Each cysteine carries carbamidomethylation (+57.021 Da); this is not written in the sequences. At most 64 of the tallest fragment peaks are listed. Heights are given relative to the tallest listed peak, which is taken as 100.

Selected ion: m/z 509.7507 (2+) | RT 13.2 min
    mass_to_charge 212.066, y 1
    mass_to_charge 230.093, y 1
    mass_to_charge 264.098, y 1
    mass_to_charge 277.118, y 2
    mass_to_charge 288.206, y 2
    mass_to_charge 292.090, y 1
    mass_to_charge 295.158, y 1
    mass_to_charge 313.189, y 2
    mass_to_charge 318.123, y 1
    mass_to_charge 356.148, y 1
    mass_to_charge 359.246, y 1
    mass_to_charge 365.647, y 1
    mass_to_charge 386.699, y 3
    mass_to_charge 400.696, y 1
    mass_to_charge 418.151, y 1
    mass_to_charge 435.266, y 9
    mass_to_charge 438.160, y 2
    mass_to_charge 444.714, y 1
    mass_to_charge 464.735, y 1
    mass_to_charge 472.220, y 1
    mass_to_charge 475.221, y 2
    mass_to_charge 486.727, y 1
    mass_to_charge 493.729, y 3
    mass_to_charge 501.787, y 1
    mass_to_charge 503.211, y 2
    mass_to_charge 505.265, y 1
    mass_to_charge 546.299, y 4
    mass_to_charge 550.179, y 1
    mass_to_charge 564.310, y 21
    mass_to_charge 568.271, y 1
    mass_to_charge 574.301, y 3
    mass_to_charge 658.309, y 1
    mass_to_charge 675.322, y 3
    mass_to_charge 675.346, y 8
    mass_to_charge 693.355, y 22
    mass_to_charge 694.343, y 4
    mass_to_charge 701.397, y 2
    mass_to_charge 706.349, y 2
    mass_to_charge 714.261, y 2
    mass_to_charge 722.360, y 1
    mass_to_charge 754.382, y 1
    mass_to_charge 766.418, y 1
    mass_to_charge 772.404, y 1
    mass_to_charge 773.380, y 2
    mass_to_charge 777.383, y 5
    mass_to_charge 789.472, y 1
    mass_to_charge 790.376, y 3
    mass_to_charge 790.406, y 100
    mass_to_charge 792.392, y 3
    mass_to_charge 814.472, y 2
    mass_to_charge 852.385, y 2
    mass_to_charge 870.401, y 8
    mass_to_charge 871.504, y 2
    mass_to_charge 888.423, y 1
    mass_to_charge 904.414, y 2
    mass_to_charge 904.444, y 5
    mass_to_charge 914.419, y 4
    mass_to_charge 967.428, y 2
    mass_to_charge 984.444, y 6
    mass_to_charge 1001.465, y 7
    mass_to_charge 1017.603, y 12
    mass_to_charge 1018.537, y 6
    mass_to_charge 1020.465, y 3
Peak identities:
y2	288.21
y3	435.27
y4	564.31
y5	693.36
y6	790.41
y7	904.44
y4-H2O	546.30
y5-H2O	675.35
y6-H2O	772.40
y6-NH3	773.38
y6-H2O++	386.70
b2-NH3	212.07
b4-NH3	438.16
b6-NH3	714.26
internal EF	277.12
internal PEEF	503.21
Call: NNPEEFIR
Probability: 99%
Molecular formula: C44H67N13O15; Monoisotopic mass: 1017.4880 Da; Precursor error: -1.1 ppm; Matched intensity: 62%; Cleavages seen: 6 of 7; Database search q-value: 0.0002; Protein match: Type III restriction protein res subunit (Amuc_1522, B2ULF6); Organism: Akkermansia muciniphila; Measured neutral mass: 1017.487 Da

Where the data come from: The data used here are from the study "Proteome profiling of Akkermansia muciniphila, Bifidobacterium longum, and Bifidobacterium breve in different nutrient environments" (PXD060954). Origin (species): Akkermansia muciniphila ATCC BAA-835. The sample: strain: ATCC BAA-835; treatment: monoculture; medium: BHI base medium; material: cell pellet; time: 24 h. For digestion, trypsin was used. Spectrometer: timsTOF Pro.